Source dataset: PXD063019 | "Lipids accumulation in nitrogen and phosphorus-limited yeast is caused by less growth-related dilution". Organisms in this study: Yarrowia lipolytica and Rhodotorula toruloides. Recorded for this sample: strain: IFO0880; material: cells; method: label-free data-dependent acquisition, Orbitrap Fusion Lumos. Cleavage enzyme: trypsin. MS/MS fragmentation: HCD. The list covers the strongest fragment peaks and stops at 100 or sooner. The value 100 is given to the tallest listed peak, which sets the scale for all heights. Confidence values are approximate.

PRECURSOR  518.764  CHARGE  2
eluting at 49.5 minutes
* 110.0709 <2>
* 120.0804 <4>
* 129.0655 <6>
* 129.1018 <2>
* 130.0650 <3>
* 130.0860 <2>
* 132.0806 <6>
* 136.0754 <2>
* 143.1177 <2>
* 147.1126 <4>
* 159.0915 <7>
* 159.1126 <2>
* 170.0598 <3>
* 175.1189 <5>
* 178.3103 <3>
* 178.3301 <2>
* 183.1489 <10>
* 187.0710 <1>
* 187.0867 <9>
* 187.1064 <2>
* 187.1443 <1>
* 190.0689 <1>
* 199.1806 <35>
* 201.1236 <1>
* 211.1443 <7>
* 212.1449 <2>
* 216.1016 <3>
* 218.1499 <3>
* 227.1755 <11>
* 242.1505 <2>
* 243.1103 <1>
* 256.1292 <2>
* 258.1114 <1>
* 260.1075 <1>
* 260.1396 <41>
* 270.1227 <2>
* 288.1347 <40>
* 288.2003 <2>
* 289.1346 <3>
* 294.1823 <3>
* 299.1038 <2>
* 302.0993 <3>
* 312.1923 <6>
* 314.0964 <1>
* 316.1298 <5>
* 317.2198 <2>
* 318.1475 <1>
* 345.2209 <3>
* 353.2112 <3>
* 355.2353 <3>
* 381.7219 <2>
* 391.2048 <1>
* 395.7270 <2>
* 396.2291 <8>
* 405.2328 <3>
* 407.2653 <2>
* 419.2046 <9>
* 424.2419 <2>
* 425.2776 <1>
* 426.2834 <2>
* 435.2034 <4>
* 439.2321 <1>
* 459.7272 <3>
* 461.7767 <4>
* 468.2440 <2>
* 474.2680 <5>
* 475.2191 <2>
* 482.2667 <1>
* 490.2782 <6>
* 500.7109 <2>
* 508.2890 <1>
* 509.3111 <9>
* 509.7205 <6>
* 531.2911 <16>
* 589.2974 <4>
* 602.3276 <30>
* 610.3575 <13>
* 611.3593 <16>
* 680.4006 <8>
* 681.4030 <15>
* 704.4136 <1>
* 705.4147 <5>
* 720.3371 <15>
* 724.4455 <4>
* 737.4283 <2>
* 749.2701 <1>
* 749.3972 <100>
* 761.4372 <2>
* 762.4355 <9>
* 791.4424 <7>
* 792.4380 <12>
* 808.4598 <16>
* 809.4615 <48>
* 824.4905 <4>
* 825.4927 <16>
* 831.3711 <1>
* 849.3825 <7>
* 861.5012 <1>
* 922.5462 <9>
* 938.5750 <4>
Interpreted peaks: 175.12 = y1 | 345.22 = y3 | 474.27 = y4 | 531.29 = y5 | 602.33 = y6 | 749.40 = y7 | 468.24 = y8++ | 288.13 = b2 | 435.20 = b3 | 459.73 = y8-NH3++ | 270.12 = b2-H2O | 260.14 = a2 | 258.11 = AGE internal | 120.08 = imm(F) | 159.09 = imm(W)
Sequences that fit:
#1 TWFAGEAVR - very strong
Share of listed intensity explained: 37% | Cleavages seen: 7 of 8 | Neutral mass: 1035.513 Da | Peptide ends: one end was not made by the enzyme | Order taken from the database: A7-V8